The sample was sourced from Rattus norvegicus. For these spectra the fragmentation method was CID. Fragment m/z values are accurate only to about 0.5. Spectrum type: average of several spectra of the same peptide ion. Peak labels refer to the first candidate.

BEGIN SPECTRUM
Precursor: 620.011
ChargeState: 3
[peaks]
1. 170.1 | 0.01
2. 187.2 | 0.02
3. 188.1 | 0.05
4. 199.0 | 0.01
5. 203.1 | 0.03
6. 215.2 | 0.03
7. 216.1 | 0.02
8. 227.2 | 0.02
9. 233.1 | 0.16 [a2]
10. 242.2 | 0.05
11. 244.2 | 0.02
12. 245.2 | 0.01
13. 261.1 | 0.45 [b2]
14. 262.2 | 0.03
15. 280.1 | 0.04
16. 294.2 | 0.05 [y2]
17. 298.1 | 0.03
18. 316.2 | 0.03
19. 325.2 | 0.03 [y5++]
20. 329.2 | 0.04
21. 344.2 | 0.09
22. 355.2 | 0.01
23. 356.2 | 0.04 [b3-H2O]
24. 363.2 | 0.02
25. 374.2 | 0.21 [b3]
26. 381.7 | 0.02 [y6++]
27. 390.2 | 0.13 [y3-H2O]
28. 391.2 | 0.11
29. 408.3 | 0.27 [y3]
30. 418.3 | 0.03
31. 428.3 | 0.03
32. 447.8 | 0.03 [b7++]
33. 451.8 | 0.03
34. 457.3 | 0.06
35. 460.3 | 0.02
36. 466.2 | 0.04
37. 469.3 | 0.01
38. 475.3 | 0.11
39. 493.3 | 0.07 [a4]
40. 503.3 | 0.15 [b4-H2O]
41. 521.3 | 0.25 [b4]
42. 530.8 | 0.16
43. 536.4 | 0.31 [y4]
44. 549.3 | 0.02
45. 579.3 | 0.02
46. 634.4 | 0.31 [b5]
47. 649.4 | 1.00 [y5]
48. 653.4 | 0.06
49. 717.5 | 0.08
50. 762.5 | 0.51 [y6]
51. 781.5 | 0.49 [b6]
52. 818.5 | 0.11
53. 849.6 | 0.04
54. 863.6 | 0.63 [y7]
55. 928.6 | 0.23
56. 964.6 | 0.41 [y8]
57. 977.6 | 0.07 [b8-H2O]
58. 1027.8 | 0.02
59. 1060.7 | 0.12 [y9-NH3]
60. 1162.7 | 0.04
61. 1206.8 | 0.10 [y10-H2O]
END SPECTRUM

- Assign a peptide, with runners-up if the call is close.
  MELFLFLTTILQNFK [very strong, 99%]

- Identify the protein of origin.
  Cytochrome P450 2C6 (Cyp2c6, P05178), residues 443 to 457 (shared; other genes: 2).

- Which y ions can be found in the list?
  y2, y3, y4, y5, y6, y7 and y8.